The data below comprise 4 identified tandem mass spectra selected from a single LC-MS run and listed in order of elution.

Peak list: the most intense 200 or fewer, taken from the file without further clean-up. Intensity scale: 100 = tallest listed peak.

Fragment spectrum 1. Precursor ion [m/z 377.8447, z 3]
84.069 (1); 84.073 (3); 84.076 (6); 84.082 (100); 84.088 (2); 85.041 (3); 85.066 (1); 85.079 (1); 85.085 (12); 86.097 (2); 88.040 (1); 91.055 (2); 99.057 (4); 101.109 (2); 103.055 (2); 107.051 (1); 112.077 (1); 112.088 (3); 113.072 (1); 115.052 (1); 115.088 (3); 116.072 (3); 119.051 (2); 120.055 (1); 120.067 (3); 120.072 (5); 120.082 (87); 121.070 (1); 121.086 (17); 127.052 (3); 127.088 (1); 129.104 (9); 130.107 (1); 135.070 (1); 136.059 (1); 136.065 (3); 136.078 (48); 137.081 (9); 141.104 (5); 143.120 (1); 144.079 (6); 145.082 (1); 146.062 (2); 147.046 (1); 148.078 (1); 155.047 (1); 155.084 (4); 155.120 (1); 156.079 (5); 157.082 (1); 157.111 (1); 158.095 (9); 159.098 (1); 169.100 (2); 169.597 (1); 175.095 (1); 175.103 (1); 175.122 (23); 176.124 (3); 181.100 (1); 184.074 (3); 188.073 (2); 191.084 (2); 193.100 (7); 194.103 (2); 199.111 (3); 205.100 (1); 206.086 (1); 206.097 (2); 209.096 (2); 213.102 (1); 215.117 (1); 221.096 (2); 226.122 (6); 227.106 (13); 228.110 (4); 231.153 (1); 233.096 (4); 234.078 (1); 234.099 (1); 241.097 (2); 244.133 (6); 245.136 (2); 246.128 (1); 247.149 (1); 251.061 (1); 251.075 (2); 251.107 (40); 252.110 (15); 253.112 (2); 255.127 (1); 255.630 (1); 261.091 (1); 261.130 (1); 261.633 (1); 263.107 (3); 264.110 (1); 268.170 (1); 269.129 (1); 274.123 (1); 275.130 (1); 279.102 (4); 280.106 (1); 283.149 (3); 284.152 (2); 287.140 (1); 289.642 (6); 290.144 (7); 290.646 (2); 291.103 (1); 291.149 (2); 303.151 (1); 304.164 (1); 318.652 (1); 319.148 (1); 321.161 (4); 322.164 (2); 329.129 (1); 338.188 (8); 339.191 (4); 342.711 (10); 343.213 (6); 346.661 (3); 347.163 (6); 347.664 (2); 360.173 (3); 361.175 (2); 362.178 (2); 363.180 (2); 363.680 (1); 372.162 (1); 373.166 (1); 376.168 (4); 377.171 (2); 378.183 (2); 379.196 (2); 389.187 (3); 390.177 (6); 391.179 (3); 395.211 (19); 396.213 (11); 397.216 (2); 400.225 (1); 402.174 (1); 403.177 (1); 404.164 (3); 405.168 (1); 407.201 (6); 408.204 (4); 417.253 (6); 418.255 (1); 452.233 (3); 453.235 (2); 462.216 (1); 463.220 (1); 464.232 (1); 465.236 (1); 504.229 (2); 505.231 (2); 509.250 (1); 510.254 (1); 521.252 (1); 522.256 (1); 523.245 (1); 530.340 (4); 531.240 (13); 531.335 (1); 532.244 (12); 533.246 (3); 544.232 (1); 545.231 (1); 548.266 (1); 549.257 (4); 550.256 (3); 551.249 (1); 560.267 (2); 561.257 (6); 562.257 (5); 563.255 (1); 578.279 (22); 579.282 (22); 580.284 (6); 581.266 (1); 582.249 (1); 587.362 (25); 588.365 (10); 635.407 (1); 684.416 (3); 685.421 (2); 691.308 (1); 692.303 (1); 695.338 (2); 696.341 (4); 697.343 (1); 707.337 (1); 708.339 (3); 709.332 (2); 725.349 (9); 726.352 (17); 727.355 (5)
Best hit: KDYFGS[Dehydrated]GGYR
Confidence in the match: 90%
Other candidates: none
Peaks accounted for:
mz,ion
84.082,K-NH3 immonium
88.040,D immonium
101.109,a1
112.088,R-NH3 immonium
120.082,F immonium
121.086,F immonium isotope
136.078,Y immonium
137.081,Y immonium isotope
157.111,y1-H2O
158.095,y1-NH3
159.098,y1-NH3 isotope
169.597,y2++
175.122,y1
176.124,y1 isotope
184.074,internal GS[Dehydrated]G
226.122,b2-H2O
227.106,b2-NH3
228.110,b2-NH3 isotope
241.097,internal GS[Dehydrated]GG
244.133,b2
245.136,b2 isotope
261.130,y5++
274.123,internal FGS[Dehydrated]
289.642,y6++
321.161,y2-NH3
322.164,y2-NH3 isotope
338.188,y2
339.191,y2 isotope
389.187,b3-H2O
395.211,y3
407.201,b3
452.233,y4
504.229,y5-NH3
521.252,y5
560.267,y6-H2O
561.257,y6-NH3
578.279,y6
707.337,y7-H2O
725.349,y7

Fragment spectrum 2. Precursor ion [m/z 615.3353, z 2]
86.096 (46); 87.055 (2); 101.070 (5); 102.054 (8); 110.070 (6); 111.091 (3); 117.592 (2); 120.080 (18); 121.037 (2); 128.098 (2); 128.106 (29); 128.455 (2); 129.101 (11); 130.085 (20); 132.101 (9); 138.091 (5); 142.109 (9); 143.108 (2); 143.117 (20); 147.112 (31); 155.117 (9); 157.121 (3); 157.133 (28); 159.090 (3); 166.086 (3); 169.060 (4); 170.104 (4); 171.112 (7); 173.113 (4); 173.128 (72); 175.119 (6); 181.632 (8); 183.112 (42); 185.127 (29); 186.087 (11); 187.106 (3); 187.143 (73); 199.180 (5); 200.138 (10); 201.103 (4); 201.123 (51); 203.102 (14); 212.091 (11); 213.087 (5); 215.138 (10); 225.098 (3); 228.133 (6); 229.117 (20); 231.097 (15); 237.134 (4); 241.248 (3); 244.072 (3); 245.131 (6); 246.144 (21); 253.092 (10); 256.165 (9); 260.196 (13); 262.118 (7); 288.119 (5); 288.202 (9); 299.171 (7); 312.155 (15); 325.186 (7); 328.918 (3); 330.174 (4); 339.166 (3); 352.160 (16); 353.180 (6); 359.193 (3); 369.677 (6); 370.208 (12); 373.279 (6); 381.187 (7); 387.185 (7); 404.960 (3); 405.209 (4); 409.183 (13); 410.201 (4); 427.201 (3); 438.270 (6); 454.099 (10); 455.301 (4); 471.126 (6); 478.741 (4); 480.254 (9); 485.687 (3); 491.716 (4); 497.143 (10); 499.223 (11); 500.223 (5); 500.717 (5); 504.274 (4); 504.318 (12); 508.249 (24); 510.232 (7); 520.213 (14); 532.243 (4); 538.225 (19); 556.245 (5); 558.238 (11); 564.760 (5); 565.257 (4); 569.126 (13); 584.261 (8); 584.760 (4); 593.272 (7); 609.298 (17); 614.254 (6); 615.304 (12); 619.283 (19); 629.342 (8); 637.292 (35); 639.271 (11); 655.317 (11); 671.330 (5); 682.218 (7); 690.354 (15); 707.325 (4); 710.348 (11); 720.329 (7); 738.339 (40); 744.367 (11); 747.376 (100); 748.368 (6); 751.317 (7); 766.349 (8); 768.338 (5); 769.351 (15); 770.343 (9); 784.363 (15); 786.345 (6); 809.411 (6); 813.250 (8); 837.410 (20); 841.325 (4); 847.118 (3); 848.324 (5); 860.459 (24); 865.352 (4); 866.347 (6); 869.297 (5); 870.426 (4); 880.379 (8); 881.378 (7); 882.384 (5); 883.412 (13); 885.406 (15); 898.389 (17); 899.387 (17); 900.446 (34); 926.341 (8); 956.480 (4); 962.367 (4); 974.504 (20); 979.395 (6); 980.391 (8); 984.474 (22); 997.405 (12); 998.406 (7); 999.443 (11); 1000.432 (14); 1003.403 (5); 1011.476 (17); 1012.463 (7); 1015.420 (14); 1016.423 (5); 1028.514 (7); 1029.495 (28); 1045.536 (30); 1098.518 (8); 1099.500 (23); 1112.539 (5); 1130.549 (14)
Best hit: ALANIGWSEIR
Confidence in the match: 99%
Other candidates: none
Peaks accounted for:
mz,ion
86.096,L/I immonium
87.055,N immonium
102.054,E immonium
157.133,a2
159.090,W immonium
175.119,y1
185.127,b2
256.165,b3
288.202,y2
353.180,b4-NH3
370.208,b4
504.274,y4
690.354,y5
747.376,y6
860.459,y7
974.504,y8
1028.514,y9-NH3
1045.536,y9

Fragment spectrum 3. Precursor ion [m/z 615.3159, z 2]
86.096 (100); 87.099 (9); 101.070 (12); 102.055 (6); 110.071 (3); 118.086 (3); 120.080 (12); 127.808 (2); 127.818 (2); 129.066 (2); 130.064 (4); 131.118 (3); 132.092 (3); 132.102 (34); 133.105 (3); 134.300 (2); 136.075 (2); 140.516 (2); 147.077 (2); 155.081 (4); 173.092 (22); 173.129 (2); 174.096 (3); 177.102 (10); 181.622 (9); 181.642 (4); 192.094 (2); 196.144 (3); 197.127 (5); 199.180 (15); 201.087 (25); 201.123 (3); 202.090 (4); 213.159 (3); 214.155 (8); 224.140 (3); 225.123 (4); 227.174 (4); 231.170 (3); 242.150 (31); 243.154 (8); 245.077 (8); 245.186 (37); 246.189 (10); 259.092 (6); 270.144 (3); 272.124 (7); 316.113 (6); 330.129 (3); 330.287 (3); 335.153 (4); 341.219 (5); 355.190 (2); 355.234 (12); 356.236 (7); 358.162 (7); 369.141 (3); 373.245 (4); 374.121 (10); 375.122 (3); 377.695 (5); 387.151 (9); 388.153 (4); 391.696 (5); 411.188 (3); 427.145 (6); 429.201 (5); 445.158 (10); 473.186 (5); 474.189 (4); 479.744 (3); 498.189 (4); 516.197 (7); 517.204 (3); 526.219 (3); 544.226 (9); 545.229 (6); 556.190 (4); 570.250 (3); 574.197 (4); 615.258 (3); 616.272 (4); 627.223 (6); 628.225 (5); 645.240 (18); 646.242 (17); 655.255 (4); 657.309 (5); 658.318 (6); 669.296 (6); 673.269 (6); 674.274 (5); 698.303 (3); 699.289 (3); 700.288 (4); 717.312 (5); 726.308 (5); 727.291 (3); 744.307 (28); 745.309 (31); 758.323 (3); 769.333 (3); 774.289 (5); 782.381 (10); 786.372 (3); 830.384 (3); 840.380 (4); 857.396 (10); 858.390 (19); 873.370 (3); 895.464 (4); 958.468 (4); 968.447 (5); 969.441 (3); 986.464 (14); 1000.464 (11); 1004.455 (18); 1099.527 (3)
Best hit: AEADEEVLQIL
Confidence in the match: 99%
Other candidates: none
Peaks accounted for:
mz,ion
86.096,L/I immonium
87.099,L/I immonium isotope
101.070,Q immonium
102.055,E immonium
132.102,y1
133.105,y1 isotope
173.092,a2
174.096,a2 isotope
201.087,b2
202.090,b2 isotope
227.174,y2-H2O
245.186,y2
246.189,y2 isotope
272.124,b3
316.113,internal EAD
341.219,internal VLQ
355.234,y3-H2O
358.162,internal EEV
369.141,b4-H2O
373.245,y3
374.121,internal DEE
375.122,internal DEE isotope
387.151,b4
388.153,b4 isotope
445.158,internal EADE
473.186,internal DEEV
474.189,internal DEEV isotope
498.189,b5-H2O
516.197,b5
517.204,b5 isotope
627.223,b6-H2O
628.225,b6-H2O isotope
645.240,b6
744.307,b7
857.396,b8

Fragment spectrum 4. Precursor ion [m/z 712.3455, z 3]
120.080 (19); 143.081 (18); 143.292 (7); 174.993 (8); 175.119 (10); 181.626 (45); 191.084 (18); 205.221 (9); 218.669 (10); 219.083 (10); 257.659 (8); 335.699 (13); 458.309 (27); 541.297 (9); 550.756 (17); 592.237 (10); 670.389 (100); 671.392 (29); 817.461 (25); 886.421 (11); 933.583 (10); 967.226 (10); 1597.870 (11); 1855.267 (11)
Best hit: SMPGMEQTLTNQFPDLGLR
Confidence in the match: 90%
Other candidates: none
Peaks accounted for:
mz,ion
120.080,F immonium
175.119,y1
191.084,a2
219.083,b2
335.699,y6++
458.309,y4
670.389,y6
671.392,y6 isotope
817.461,y7

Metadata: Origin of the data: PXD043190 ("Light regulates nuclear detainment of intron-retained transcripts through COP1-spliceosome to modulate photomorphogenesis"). This sample is of Arabidopsis thaliana origin. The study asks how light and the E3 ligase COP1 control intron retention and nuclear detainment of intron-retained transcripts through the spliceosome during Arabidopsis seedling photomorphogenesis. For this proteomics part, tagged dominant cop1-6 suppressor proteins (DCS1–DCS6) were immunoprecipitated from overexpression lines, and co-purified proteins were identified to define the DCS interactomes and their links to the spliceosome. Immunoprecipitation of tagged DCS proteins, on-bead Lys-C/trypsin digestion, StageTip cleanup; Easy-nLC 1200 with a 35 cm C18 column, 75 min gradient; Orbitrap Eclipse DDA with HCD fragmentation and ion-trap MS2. Sample details: genotype: DCS2 overexpression (YFP tag); treatment: immunoprecipitation bait DCS2 (YFP tag). Proteins were proteolysed with trypsin. Peptides were fragmented with HCD.